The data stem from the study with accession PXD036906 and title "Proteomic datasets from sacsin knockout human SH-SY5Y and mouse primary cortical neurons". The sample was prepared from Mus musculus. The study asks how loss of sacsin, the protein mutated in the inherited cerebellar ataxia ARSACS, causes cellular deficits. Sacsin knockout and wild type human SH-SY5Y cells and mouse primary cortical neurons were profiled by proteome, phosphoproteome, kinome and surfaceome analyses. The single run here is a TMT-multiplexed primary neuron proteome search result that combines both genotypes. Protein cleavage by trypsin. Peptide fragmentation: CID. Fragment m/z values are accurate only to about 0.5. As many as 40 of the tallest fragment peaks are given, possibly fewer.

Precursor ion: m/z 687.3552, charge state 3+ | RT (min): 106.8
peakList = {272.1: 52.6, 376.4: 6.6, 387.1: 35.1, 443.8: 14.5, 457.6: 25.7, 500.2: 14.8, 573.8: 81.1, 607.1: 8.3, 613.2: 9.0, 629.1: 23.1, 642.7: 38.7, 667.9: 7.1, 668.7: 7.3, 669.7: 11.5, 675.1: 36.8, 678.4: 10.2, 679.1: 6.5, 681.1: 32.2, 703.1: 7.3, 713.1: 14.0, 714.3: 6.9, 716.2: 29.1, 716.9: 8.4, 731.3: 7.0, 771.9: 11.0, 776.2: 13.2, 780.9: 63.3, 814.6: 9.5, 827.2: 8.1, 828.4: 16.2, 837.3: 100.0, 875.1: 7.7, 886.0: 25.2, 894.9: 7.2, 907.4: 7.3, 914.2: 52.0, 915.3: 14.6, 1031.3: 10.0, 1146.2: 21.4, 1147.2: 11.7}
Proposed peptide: (+229.16)-LLEGAGGSPSDAFEIDPR
Probability correct: 0.99
Competing matches: none close
PTMs: a TMT 6/10/11-plex tag on the N-terminus | Elemental formula: C87[13C]4H143N22[15N]O31 | Monoisotopic mass: 2059.0425 Da | Cleavages seen: 9 of 17 | Precursor neutral mass: 2059.044 Da
Ions assigned: 272.1 y2, 387.1 y3, 457.6 b8^2, 500.2 y4, 573.8 y10^2, 607.1 b11^2, 629.1 y5, 642.7 b12^2, 681.1 prec-H2O^3, 713.1 b5, 714.3 b5+i, 716.2 b13^2, 771.9 b14-H2O^2, 776.2 y6, 780.9 b14^2, 827.2 b7, 828.4 b15-H2O^2, 837.3 b15^2, 886.0 b16-H2O^2, 894.9 b16^2, 914.2 b8, 915.3 b8+i, 1031.3 y9-H2O, 1146.2 y10, 1147.2 y10+i